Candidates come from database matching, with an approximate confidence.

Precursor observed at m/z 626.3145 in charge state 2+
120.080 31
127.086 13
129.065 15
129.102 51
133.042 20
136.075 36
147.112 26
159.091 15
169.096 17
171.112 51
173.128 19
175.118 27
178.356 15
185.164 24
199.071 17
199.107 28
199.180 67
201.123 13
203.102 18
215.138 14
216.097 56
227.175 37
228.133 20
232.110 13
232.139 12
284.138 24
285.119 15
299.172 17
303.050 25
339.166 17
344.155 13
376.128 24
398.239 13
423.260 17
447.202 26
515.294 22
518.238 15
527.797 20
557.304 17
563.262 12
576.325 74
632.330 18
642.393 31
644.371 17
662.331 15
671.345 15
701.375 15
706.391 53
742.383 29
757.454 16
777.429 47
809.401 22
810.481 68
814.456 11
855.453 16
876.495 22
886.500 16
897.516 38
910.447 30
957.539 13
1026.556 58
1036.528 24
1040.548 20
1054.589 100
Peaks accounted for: [(147.112, "y1 +K"), (423.260, "y3 +YI"), (706.391, "y5 +PW"), (777.429, "y6 +A"), (876.495, "y7 +V"), (1036.528, "y8 +C[Carbamidomethyl]"), (216.097, "b2 +TN"), (376.128, "b3 +C[Carbamidomethyl]"), (129.102, "y1-H2O"), (199.071, "b2-NH3"), (133.042, "imm(C(cam))"), (136.075, "imm(Y)"), (159.091, "imm(W)")]
Candidate peptides:
1. TNC[Carbamidomethyl]VAPWYIK (99%)
Modifications: carbamidomethylation on C3
Chemical formula: C58H86N14O15S
Theoretical neutral mass: 1250.6118 Da
Error: +2.1 ppm
Bond coverage: 6 of 9
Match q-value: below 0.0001
Taxon: Arabidopsis thaliana
Likely also present: LIESPAPGIISR/2 at m/z 626.87, with y1 175.118, b2 227.175, y6 642.393, y8 810.481, y9 897.516, y10 1026.556

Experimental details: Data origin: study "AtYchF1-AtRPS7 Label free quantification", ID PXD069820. Organism of origin: Arabidopsis thaliana. Sample details: material: whole seedlings; time: 11 days old. Proteolysis was carried out with trypsin. Tandem mass spectra were obtained on Orbitrap Fusion Lumos by means of HCD fragmentation.